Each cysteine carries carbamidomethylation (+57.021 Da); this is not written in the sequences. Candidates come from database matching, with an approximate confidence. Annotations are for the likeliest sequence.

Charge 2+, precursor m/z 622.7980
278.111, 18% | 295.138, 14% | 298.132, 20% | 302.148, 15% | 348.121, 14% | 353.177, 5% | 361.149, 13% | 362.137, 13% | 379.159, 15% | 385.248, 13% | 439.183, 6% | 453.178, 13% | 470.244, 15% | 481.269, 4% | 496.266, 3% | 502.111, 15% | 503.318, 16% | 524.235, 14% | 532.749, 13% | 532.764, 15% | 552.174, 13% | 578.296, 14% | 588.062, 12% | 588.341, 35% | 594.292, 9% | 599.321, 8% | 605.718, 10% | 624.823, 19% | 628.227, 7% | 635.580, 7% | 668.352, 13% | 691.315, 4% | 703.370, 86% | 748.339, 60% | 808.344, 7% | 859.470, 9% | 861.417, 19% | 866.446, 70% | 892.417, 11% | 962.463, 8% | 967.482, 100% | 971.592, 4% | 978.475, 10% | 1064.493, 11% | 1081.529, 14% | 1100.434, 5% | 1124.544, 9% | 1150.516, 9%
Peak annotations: 278.11 -> b2, 361.15 -> b3-H2O, 362.14 -> b3-NH3, 379.16 -> b3, 532.75 -> y9-NH3²⁺, 588.34 -> y5, 703.37 -> y6, 866.45 -> y7, 967.48 -> y8, 1064.49 -> y9-NH3, 1081.53 -> y9
Best candidate: YNTYDSVNIR, near certain
Modifications: none; Elemental formula: C54H81N15O19; Mass error: -1.5 ppm; Explained intensity: 46%; Bonds covered: 5 of 9; Observed mass: 1243.581 Da; Stretches of unproven order: S6-R10
Probably mixed in: IVATLGPACSTR/2 at m/z 623.33, with 691.32 -> y6, 748.34 -> y7, 861.42 -> y8, 962.46 -> y9

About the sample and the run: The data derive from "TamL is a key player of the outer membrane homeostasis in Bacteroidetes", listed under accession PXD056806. Derived from Flavobacterium johnsoniae. Recorded for this sample: medium: CYE medium. Digestion: trypsin. Acquired on timsTOF Pro.